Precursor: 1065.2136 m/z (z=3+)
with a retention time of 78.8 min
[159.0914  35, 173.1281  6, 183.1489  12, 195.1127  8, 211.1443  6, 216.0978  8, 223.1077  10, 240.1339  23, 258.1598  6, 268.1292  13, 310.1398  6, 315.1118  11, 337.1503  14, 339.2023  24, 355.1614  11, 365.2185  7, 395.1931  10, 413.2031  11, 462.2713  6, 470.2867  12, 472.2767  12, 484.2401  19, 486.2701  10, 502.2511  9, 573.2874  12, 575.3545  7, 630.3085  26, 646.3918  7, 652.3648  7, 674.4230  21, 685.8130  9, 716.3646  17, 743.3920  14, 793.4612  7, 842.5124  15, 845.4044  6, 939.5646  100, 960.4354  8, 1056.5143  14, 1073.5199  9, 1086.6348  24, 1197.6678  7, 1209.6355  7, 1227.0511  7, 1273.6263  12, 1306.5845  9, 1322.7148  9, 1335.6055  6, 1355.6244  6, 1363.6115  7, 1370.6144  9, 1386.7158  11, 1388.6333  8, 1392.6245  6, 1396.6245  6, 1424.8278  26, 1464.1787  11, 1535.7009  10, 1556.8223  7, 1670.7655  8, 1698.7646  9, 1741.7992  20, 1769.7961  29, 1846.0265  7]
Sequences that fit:
- YFRPYETVC(cam)ATFYAPIQFPPAPVLAFK (prob. 90%)
PTMs: carbamidomethylation on C9
Formula: C157H221N33O37S
Monoisotopic mass: 3192.6147 Da
Cleavages seen: 10 of 26
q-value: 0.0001
Protein match: Pre-rRNA-processing protein TSR1 homolog (Tsr1, Q9VP47)
Protein positions: 649-675
Order not shown by the fragments: Y1-V8, C9-T11, P15-Q17, P20-A21, P22-L24, A25-K27
Identified fragments: 339.20: internal-PIQ | 365.22: y3 | 462.27: internal-PPAPV | 470.29: y9 2+ | 486.27: internal-PIQF | 575.35: internal-PPAPVL | 674.42: y6 | 685.81: b11-H2O 2+ | 842.51: y8 | 939.56: y9 | 1056.51: b8 | 1086.63: y10 | 1197.67: y11-NH3 | 1370.61: b11-H2O | 1388.63: b11 | 1424.83: y13 | 1535.70: b12 | 1670.77: a13 | 1698.76: b13 | 1741.80: a14 | 1769.80: b14

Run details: The sample originates from Drosophila melanogaster. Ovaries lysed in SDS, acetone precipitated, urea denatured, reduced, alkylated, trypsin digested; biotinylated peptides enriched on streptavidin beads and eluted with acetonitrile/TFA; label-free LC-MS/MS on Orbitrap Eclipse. Recorded for this sample: material: ovary; genotype: transgenic Zucchini-TurboID; treatment: bait: Zucchini-TurboID; extract: streptavidin-enriched biotinylated peptides. Cleavage enzyme: trypsin. MS2 spectra: HCD, acquired on Orbitrap Eclipse.